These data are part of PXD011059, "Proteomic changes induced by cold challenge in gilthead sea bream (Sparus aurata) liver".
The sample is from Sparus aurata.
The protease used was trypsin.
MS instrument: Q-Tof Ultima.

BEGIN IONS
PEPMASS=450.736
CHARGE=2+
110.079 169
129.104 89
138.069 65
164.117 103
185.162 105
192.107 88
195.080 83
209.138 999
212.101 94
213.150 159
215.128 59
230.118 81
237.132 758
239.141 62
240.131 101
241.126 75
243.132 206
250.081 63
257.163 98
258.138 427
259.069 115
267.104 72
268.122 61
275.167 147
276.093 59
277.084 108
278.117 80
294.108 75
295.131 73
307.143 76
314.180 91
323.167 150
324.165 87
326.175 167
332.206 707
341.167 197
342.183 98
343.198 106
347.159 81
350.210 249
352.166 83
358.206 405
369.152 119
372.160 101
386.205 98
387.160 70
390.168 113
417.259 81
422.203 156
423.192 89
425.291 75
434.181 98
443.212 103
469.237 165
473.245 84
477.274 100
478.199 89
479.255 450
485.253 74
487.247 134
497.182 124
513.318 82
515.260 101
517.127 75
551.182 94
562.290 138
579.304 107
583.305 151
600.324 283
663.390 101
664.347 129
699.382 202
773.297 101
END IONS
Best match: HVLEM[+15.9949]QK
Match probability: 98%
Other possibilities: nothing close
Calculated mass: 899.4535 Da; Explained intensity: 48%; Cleavages seen: 4 of 6; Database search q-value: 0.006; Measured neutral mass: 899.457 Da
Fragment ions: 129.104 y1-H2O; 209.138 a2; 237.132 b2; 240.131 b4^2; 258.138 y2-NH3; 275.167 y2; 332.206 b3-H2O; 350.210 b3; 358.206 y3-CH4SO; 372.160 int(LEM[+15.9949]-H2O); 390.168 int(LEM[+15.9949]); 422.203 y3; 479.255 b4; 487.247 y4-CH4SO; 562.290 b5-CH4SO; 600.324 y5-CH4SO